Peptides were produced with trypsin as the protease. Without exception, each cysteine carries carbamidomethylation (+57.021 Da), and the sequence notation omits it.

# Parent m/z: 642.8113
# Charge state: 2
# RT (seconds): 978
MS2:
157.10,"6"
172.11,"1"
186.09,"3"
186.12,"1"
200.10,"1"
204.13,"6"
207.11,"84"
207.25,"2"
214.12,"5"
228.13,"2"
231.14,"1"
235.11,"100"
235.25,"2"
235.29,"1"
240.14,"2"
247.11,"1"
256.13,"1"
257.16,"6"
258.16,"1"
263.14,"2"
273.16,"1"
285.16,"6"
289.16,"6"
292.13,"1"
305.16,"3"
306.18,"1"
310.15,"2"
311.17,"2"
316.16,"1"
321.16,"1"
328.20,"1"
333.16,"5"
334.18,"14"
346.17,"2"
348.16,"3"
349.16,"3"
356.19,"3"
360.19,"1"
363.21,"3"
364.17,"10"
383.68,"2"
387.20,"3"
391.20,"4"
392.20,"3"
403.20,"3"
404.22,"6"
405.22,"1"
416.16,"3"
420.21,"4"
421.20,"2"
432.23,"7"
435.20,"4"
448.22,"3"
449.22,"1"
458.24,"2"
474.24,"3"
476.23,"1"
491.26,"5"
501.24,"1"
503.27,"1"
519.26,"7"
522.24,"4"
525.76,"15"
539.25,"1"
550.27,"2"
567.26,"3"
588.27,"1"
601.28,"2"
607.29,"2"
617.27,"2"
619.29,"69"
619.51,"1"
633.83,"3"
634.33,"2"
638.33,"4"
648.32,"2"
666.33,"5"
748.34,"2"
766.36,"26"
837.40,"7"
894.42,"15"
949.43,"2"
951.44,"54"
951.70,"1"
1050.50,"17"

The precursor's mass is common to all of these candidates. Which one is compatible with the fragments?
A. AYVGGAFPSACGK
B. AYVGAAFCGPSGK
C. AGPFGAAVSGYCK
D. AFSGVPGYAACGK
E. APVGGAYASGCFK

AYVGGAFPSACGK, choice A. b and y ions matched to peaks: 20 for A, 9 for B, 2 for C, 4 for D and 1 for E.

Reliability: 90%
Matched peaks: 157.10 -> internal VG, 186.09 -> internal GGA, 204.13 -> y2, 207.11 -> a2, 214.12 -> internal VGG, 235.11 -> b2, 256.13 -> internal PSA, 263.14 -> internal YV, 285.16 -> internal VGGA, 306.18 -> a3, 310.15 -> y6++, 316.16 -> b3-H2O, 333.16 -> internal GGAF, 334.18 -> b3, 363.21 -> a4, 364.17 -> y3, 383.68 -> y7++, 391.20 -> b4, 403.20 -> internal AFPS, 416.16 -> internal PSAC, 435.20 -> y4, 448.22 -> b5, 491.26 -> a6, 501.24 -> b6-H2O, 519.26 -> b6, 522.24 -> y5, 525.76 -> y11++, 601.28 -> y6-H2O, 607.29 -> y12++, 619.29 -> y6, 638.33 -> a7, 648.32 -> b7-H2O, 666.33 -> b7, 766.36 -> y7, 837.40 -> y8, 894.42 -> y9, 951.44 -> y10, 1050.50 -> y11